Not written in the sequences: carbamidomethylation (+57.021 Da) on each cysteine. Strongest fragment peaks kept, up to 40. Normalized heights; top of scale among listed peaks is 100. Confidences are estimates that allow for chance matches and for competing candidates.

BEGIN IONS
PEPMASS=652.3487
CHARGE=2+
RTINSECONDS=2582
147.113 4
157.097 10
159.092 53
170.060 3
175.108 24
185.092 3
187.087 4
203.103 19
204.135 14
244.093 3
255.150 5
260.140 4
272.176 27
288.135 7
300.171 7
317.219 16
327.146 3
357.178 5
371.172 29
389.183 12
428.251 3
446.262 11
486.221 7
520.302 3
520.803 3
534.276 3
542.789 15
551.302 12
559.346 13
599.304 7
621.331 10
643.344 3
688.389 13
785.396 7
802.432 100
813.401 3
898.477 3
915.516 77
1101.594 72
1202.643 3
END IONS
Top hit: TTWINELELGK
Confidence in the match: 99%
Other contenders: n/a
Modifications: none
Calculated monoisotopic mass: 1302.6820 Da
Error: +0.7 ppm
Cleavages seen: 10 of 10
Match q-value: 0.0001
Neutral mass: 1302.683 Da
Order not fixed by the main ion series: none
Peak annotations:
y1: 147.11
y2: 204.14
y3: 317.22
y4: 446.26
y5: 559.35
y6: 688.39
y7: 802.43
y8: 915.52
y9: 1101.59
y9^2+: 551.30
y10: 1202.64
b2: 203.10
b3: 389.18
y4-H2O: 428.25
y9-NH3^2+: 542.79
b2-H2O: 185.09
b3-H2O: 371.17
a2: 175.11
precursor-H2O^2+: 643.34
internal NE: 244.09
internal TW-CO: 260.14
internal WI-CO: 272.18
internal TW: 288.14
internal WI: 300.17
internal INE: 357.18
internal NELE: 486.22
imm W: 159.09

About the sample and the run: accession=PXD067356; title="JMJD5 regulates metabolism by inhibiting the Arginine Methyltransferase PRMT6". The study's record names Homo sapiens and Mus musculus. The sample: genotype: JMJD5 wild type. enzyme=trypsin. Instrument and fragmentation method: Orbitrap Fusion Lumos, HCD.